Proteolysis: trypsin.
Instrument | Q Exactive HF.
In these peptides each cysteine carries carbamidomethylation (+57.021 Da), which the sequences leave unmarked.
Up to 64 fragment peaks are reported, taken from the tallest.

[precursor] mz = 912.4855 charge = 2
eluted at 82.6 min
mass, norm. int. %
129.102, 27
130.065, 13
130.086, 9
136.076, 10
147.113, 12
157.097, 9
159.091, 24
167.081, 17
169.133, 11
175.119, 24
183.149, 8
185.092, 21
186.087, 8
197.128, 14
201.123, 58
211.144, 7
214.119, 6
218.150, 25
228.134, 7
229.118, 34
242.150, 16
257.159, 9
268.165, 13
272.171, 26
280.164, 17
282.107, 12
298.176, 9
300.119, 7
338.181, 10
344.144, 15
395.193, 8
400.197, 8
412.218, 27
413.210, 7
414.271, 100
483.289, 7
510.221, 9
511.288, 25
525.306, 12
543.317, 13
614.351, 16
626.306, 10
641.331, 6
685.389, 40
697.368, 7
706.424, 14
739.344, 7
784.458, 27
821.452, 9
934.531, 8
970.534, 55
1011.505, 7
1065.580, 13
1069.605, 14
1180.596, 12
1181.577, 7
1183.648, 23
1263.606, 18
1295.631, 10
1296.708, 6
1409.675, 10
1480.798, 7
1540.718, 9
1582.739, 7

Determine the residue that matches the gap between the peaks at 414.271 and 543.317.
A residue mass of 129.043, that of glutamate (E), matches the observed gap of 129.046.

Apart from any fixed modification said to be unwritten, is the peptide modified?
No, none to report.

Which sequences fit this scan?
DLDPSLNVWVAAEPVAK, probability 99%

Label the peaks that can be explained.
y1 +K: 147.113
y2 +A: 218.150
y4 +PV: 414.271
y5 +E: 543.317
y6 +A: 614.351
y7 +A: 685.389
y8 +V: 784.458
y9 +W: 970.534
y10 +V: 1069.605
y11 +N: 1183.648
b2 +DL: 229.118
b3 +D: 344.144
y1-18: 129.102
y1-17: 130.086
y5-18: 525.306
b5-18: 510.221
a2: 201.123
int PS-28: 157.097
int PS-18: 167.081
int PV-28: 169.133
int PS: 185.092
int PV: 197.128
int NV: 214.119
int LN: 228.134
int VAA: 242.150
int PVA: 268.165
int PSL-18: 280.164
int DPS-18: 282.107
int PSL: 298.176
int DPS: 300.119
int NVW: 400.197
int PSLN: 412.218
int PSLNV: 511.288
int PSLNVW: 697.368
imm W: 159.091
Probably mixed in: AGGVMNDDMIDAYIALR, 2+, precursor 912.94. Ions: y1 175.119, b3 186.087, y6 706.424, y7 821.452, y8 934.531, y9 1065.580, y10 1180.596, y11 1295.631, y12 1409.675, y13 1540.718